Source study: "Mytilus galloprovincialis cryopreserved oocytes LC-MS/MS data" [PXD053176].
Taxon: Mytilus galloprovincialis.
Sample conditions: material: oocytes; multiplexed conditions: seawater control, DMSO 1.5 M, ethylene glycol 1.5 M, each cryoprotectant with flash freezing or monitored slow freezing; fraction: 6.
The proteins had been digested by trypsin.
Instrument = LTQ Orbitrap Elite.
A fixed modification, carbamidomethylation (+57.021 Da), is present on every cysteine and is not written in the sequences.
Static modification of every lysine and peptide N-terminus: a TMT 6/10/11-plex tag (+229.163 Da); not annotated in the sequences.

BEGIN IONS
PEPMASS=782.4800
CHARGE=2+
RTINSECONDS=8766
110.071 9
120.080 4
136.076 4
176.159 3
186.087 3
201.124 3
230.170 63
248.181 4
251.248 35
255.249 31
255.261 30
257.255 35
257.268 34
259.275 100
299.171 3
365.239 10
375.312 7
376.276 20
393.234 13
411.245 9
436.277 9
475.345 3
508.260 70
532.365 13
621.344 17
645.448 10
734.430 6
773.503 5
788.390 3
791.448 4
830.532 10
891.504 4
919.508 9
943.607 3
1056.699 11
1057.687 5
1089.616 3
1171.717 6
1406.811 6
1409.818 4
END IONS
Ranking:
  YN[Deamidated]LIGQLGVK, 99%
Mods: deamidation on N2
Molecular formula: C67[13C]8H124N14[15N]2O19
Share of listed intensity explained: 46%
Bonds covered: 9 of 9
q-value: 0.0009
Neutral mass: 1562.945 Da
Order taken from the database: none
Fragment ions:
  508.260 b2
  230.170 whole tag
  376.276 y1
  621.344 b3
  532.365 y3
  393.234 b1
  1056.699 y8
  830.532 y6
  365.239 a1
  645.448 y4
  919.508 b6
  1171.717 y9
  734.430 b4
  773.503 y5
  791.448 b5
  136.076 imm Y
  1089.616 b8
  299.171 int IGQ
  943.607 y7
  475.345 y2